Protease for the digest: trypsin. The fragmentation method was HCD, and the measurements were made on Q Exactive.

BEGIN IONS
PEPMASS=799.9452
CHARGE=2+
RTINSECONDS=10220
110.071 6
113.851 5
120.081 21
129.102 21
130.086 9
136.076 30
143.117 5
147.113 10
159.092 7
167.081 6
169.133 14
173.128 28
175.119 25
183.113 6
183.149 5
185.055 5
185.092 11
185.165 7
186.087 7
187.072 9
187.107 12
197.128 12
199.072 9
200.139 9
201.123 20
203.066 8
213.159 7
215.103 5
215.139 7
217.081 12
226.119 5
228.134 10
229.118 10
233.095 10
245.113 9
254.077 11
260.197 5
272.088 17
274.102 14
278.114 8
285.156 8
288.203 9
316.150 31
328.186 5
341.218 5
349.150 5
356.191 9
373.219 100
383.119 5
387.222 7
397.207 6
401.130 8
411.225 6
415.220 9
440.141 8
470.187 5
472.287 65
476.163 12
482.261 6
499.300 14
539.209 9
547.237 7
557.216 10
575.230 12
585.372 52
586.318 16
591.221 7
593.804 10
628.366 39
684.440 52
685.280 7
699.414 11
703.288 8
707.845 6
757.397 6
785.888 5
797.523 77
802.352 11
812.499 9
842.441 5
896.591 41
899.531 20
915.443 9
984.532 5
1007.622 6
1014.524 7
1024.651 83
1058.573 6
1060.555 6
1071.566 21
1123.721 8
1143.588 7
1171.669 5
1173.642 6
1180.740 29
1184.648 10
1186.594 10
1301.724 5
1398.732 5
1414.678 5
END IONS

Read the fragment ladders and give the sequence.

A neutral mass of 1597.876 Da follows from the precursor at m/z 799.9452 with charge 2+.

y ladder (C-terminus first), start = water + proton (19.018):
y1 175.119: +156.101 = R
y3 373.219: +198.100 = maybe P + T; order not shown
y4 472.287: +99.068 = V
y5 585.372: +113.085 = L/I
y6 684.440: +99.068 = V
y7 797.523: +113.083 = L/I
y8 896.591: +99.068 = V
y9 1024.651: +128.060 = Q
y10 1123.721: +99.070 = V
y11 1180.740: +57.019 = G
Step from the last y ion to MH+: 418.14 = a stretch of undetermined residues

With a proton (1.007) as the starting point, the b ladder from the N-terminus reads:
b2 203.066: +202.059 = maybe A + M, or D + S; order not shown
b? 476.163: +273.097 = maybe C(+57.02) + L/I, or S + W; order not shown
b? 575.230: +99.067 = V
b? 703.288: +128.058 = Q
b? 802.352: +99.064 = V
b? 915.443: +113.091 = L/I

From b 203.066, y 1180.740 and the neutral mass: 216.08 = maybe D + T, or E + S; order not shown

These steps get as far as <gap 202.059><gap 216.08>GVQVLVLV<gap 198.100>R, leaving the gaps open. Read L as L or I.

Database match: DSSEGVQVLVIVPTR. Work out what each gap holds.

202.059: DS, 202.059 by calculation
216.08: SE, 216.075 by calculation
198.100: PT, 198.100 by calculation
The whole peptide comes to 1597.868 Da, against 1597.876 measured.

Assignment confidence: very likely, 90%
Interpreted peaks:
169.133  int(VP-CO)
175.119  y1
185.055  b2-H2O
185.165  int(VL-CO)
187.072  int(EG)
197.128  int(VP)
199.072  int(SE-H2O)
200.139  int(VQ-CO)
203.066  b2
213.159  int(VL)
217.081  int(SE)
228.134  int(VQ)
272.088  b3-H2O
274.102  int(SEG)
285.156  int(GVQ)
341.218  int(QVL)
356.191  y3-NH3
373.219  y3
401.130  b4-H2O
472.287  y4
476.163  b5
547.237  a6
557.216  b6-H2O
575.230  b6
585.372  y5
684.440  y6
685.280  b7-H2O
703.288  b7
797.523  y7
802.352  b8
896.591  y8
915.443  b9
1007.622  y9-NH3
1024.651  y9
1123.721  y10
1180.740  y11